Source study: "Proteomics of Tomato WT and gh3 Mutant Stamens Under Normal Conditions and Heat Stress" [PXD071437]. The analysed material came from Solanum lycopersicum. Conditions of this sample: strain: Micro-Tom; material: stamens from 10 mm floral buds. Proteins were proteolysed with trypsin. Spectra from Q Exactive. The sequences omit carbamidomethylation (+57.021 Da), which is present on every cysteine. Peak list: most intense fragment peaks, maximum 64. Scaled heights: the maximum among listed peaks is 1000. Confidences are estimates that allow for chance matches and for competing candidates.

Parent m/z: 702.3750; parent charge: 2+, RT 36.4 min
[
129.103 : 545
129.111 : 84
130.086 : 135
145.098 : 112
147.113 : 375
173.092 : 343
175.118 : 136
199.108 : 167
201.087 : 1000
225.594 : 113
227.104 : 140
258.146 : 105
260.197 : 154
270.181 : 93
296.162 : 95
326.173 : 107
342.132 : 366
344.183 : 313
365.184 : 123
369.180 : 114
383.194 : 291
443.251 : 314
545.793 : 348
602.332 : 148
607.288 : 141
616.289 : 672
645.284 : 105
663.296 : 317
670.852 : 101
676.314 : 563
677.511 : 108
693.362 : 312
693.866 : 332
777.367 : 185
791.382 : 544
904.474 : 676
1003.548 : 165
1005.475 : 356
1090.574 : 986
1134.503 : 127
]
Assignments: 147.113 y1, 663.296 y6, 791.382 y7, 904.474 y8, 1003.548 y9, 1090.574 y10, 545.793 y10^2+, 602.332 y11^2+, 201.087 b2, 129.103 y1-H2O, 130.086 y1-NH3, 258.146 y2-H2O, 645.284 y6-H2O, 296.162 b3-H2O, 383.194 b4-H2O, 173.092 a2, 693.362 precursor-H2O^2+, 693.866 precursor-NH3^2+
Suggested sequence: EAISVIKNDSAEK - secure
Mods: none | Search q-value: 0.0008 | Order not fixed by the main ion series: E1-A2, N8-E12